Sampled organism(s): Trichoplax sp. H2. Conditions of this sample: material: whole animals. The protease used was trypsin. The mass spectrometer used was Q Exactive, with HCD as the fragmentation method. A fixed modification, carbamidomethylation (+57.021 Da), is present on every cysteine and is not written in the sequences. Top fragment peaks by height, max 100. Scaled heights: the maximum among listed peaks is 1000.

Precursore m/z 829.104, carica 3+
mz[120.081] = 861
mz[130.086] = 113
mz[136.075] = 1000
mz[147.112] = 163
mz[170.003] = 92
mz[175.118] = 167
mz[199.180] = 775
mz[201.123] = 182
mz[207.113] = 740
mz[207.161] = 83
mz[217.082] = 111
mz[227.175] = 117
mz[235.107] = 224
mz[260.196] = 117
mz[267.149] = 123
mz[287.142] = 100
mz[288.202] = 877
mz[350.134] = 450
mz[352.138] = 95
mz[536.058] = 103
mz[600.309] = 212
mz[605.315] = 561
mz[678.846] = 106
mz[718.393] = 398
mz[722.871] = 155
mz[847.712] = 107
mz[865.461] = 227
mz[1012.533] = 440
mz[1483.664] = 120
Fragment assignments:
147.112: y1
260.196: y2
605.315: y5
718.393: y6
865.461: y7
1012.533: y8
235.107: b2
350.134: b3
130.086: y1-NH3
678.846: b12-H2O++
207.113: a2
199.180: int(II-CO)
201.123: int(SI)
217.082: int(DT)
227.175: int(II)
120.081: immonium F
136.075: immonium Y
Candidate peptides:
1. YADIIRPSIEDTVFFLSEELK (good)
PTMs: none; Molecular formula: C115H177N25O36; Theoretical neutral mass: 2484.2788 Da; Bonds covered: 8 of 20; Order taken from the database: Y1-A2, I4-V13, S17-E19